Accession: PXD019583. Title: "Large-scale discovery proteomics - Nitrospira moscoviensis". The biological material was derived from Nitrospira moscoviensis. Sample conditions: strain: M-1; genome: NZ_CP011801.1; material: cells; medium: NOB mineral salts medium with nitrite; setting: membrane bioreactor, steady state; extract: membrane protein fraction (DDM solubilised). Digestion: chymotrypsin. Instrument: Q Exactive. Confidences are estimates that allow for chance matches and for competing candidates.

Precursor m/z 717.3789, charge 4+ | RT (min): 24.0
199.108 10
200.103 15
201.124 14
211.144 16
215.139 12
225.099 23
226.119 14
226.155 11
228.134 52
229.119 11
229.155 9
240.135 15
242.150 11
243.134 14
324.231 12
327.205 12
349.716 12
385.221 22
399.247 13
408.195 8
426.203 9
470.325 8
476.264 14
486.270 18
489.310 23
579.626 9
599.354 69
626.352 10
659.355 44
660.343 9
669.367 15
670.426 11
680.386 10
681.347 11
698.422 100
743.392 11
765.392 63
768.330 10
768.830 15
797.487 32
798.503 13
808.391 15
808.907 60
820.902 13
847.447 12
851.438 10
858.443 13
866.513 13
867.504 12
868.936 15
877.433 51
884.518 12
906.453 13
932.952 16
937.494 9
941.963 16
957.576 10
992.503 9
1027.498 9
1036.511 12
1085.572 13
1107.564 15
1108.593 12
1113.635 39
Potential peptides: {"RIDTIVVSTQHSPDVTNREIERGIM": "99%"}
PTMs: none
Chemical formula: C120H204N38O41S
Theoretical neutral mass: 2865.4767 Da
Intensity explained: 59%
Cleavage: one end was not made by the enzyme
Order taken from the database: R1-D3, T9-Q10, P13-D14, V15-R18, E19-E21, R22-M25
Fragment annotation: VT internal 201.124; TI internal 215.139; HS internal 225.099; ID internal 229.119; EI internal 243.134; b6^2 349.716; b3 385.221; b7^2 399.247; y4 476.264; b4 486.270; b5 599.354; y11^2 659.355; b12^2 669.367; a6 670.426; b6 698.422; y13^2 765.392; b7 797.487; y14^2 808.907; y7 847.447; b8-H2O 866.513; b8-NH3 867.504; y15-NH3^2 868.936; y15^2 877.433; b8 884.518; y16-NH3^2 932.952; b10 1113.635